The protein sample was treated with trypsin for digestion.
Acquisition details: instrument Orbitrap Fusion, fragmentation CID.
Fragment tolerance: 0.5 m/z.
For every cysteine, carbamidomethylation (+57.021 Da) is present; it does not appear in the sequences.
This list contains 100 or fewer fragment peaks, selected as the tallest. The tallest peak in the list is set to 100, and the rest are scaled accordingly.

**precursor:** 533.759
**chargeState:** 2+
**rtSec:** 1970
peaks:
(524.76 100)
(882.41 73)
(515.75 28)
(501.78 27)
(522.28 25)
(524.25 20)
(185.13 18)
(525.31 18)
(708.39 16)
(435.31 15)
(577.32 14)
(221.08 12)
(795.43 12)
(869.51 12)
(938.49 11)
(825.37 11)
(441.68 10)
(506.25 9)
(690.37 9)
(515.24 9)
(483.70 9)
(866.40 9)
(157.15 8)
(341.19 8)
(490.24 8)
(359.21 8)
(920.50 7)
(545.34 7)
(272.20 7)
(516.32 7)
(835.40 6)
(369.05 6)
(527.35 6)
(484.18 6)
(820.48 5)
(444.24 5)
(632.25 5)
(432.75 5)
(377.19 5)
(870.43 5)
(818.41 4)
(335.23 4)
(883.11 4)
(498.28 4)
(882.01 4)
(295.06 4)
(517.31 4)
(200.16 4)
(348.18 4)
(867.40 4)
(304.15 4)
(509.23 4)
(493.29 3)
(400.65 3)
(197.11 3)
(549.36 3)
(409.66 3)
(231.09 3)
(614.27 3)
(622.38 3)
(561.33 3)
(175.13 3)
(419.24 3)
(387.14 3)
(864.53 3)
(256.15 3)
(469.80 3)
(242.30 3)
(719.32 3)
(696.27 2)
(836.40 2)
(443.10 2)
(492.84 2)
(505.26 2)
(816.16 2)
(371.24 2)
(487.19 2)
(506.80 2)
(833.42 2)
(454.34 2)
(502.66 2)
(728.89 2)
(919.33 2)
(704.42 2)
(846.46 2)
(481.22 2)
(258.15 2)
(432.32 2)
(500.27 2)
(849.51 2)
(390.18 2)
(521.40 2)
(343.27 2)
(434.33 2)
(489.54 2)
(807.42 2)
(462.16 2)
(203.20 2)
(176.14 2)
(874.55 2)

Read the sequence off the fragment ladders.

The precursor, m/z 533.759 with charge state 2+, has neutral mass 1065.503 Da.

In the y series, reading runs from the C-terminus and begins at water plus a proton (19.018):
y1 175.13: +156.11 = R
y2 304.15: +129.02 = E
y3 419.24: +115.09 = D
y4 506.25: +87.01 = S
y5 577.32: +71.07 = A
y6 690.37: +113.05 = L/I
y7 818.41: +128.04 = K/Q
From the end of the y ladder to the whole peptide (MH+): 248.10 = a gap consistent with F + T, or M(+15.99) + T

We read the b series from the N-terminus, starting from a proton (1.007):
b 377.19: +376.18 = a stretch that the mass alone does not identify
b 490.24: +113.05 = L/I
b 561.33: +71.09 = A

That gives <gap 248.10>(K/Q)LASDER; these steps do not settle the rest. Leu and Ile weigh the same, so both are written L.

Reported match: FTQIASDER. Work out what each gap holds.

- FT: calculated 248.116, observed 248.10
Its calculated mass is 1065.509 Da, and the precursor gives 1065.503.

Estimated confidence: firm, 99%
Labelled peaks:
157.15: y1-H2O+
175.13: y1+
221.08: a2+
231.09: b2-H2O+
304.15: y2+
359.21: b3-H2O+
377.19: b3+
419.24: y3+
490.24: b4+
506.25: y4+
524.76: prec-H2O++
561.33: b5+
577.32: y5+
690.37: y6+
818.41: y7+